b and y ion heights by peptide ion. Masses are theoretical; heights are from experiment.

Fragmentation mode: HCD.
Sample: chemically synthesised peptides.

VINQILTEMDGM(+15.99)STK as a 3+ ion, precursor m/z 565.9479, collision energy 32
147.1128	42 "y1"
213.1598	42 "b2"
248.1605	13 "y2"
270.1283	10 "y5++"
327.2027	19 "b3"
335.1925	37 "y3"
393.1620	16 "y7++"
455.2613	73 "b4"
482.2279	12 "y4"
539.2494	59 "y5"
568.3453	73 "b5"
621.2913	1 "y11++"
654.2763	100 "y6"
681.4294	8 "b6"
782.4771	7 "b7"
785.3168	61 "y7"
914.3594	18 "y8"
1015.4071	38 "y9"
1128.4911	8 "y10"
1214.6085	1 "b11"
1241.5752	2 "y11"

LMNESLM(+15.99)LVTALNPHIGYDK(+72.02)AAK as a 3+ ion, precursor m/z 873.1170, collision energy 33
147.1128	34 "y1"
218.1499	22 "y2"
245.1318	30 "b2"
289.1870	10 "y3"
359.1747	16 "b3"
488.2173	14 "b4"
489.3031	21 "y4"
537.7825	18 "y9++"
586.3090	37 "y10++"
604.3301	15 "y5"
735.3910	12 "y13++"
767.3934	10 "y6"
785.9149	28 "y14++"
824.4149	53 "y7"
835.4490	26 "y15++"
891.9911	25 "y16++"
937.4989	43 "y8"
965.5088	16 "y17++"
1074.5579	31 "y9"
1171.6106	100 "y10"
1285.6536	31 "y11"
1398.7375	33 "y12"
1469.7747	18 "y13"
1570.8224	40 "y14"

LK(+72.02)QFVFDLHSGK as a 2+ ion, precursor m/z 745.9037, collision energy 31
147.1128	27 "y1"
204.1343	7 "y2"
291.1663	27 "y3"
314.2074	100 "b2"
428.2252	50 "y4"
442.2660	37 "b3"
541.3093	38 "y5"
589.3344	22 "b4"
656.3362	22 "y6"
688.4028	3 "b5"
803.4046	42 "y7"
835.4713	6 "b6"
902.4730	38 "y8"
950.4982	2 "b7"
1049.5415	31 "y9"
1063.5823	1 "b8"
1177.6000	45 "y10"
1200.6411	2 "b9"
1287.6732	1 "b10"

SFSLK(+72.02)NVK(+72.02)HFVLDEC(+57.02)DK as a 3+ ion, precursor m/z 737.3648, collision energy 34
147.1128	44 "y1"
235.1077	100 "b2"
262.1397	37 "y2"
322.1397	42 "b3"
830.4407	11 "b13++"

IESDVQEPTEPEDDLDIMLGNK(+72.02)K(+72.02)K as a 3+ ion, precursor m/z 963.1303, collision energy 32
147.1128	25 "y1"
243.1339	16 "b2"
330.1660	6 "b3"
347.2289	37 "y2"
359.7083	1 "y5++"
416.2504	6 "y6++"
445.1929	15 "b4"
481.7706	2 "y7++"
538.3126	1 "y8++"
544.2613	15 "b5"
547.3450	18 "y3"
652.3682	1 "y10++"
661.3879	14 "y4"
672.3199	18 "b6"
718.4094	100 "y5"
801.3625	34 "b7"
831.4935	64 "y6"
880.4427	19 "y14++"
944.9641	1 "y15++"
962.5339	48 "y7"
999.4630	4 "b9"
1044.0143	8 "y17++"
1075.6180	19 "y8"
1108.5355	2 "y18++"
1128.5055	17 "b10"
1190.6449	20 "y9"
1303.7290	1 "y10"
1354.6008	1 "b12"
1418.7560	1 "y11"
1469.6278	1 "b13"
1533.7828	4 "y12"
1584.6548	1 "b14"
1697.7389	2 "b15"
1759.8783	5 "y14"
1812.7657	2 "b16"
1888.9208	1 "y15"
1925.8499	1 "b17"

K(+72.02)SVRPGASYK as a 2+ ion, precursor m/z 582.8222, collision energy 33
147.1128	100 "y1"
310.1761	46 "y2"
384.7218	16 "b7++"
428.2378	19 "b8++"
543.3250	30 "b4"
622.3195	30 "y6"
768.4363	28 "b7"
855.4683	92 "b8"
877.4890	36 "y8"
964.5211	37 "y9"
1018.5316	74 "b9"

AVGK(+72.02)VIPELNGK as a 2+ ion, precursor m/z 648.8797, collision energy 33
147.1128	26 "y1"
171.1128	23 "b2"
204.1343	10 "y2"
228.1343	10 "b3"
318.1772	13 "y3"
329.1819	8 "y6++"
428.2504	24 "b4"
431.2613	11 "y4"
527.3188	12 "b5"
560.3038	4 "y5"
657.3566	100 "y6"
770.4407	35 "y7"
869.5091	29 "y8"
1126.6466	15 "y10"

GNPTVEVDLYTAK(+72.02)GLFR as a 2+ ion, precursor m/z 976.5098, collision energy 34
172.0717	14 "b2"
175.1190	26 "y1"
269.1244	7 "b3"
322.1874	12 "y2"
370.1721	10 "b4"
435.2714	3 "y3"
469.2405	6 "b5"
492.2929	31 "y4"
598.2831	6 "b6"
692.4090	18 "y5"
697.3515	2 "b7"
759.3777	5 "b14++"
763.4461	24 "y6"
815.9198	2 "b15++"
864.4938	51 "y7"
1027.5571	67 "y8"
1140.6411	63 "y9"
1255.6681	100 "y10"
1260.6107	2 "b12"
1354.7366	64 "y11"
1483.7792	95 "y12"
1582.8475	28 "y13"
1683.8953	11 "y14"
1780.9480	3 "y15"